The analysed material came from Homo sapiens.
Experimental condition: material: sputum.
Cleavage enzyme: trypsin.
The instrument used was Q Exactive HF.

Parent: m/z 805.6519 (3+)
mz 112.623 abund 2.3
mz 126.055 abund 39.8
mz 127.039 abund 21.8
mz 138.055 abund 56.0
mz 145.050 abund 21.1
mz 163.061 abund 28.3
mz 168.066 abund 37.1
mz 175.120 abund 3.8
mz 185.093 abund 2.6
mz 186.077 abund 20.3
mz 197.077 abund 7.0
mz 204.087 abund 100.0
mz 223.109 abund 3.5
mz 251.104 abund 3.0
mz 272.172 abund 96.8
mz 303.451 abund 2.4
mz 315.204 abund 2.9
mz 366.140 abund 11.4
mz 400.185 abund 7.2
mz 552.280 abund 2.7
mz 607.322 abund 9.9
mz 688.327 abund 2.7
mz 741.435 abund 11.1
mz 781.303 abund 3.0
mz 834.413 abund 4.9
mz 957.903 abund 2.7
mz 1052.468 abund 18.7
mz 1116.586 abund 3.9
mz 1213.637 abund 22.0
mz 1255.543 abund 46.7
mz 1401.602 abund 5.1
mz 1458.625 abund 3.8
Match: SYN[+1362.4808]DSVDPR
Chance of being right: 0.90
Elemental formula: C95H151N15O57
Monoisotopic mass: 2413.9378 Da
Mass error: -1.6 ppm
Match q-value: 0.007
Source protein: Myeloperoxidase (MPO, P05164)
Organism: Homo sapiens
Observed mass: 2413.934 Da
Stretches of unproven order: S1-Y2, D4-D7
Labelled peaks:
138.055  HexNAc fragment
168.066  HexNAc-2H2O
175.120  y1+
186.077  HexNAc-H2O
204.087  HexNAc
223.109  a2+
251.104  b2+
272.172  y2+
366.140  HexHexNAc
688.327  y6+
781.303  b7+
1052.468  Y0+
1255.543  Y1+
1401.602  Y1+Fuc+
1458.625  Y2+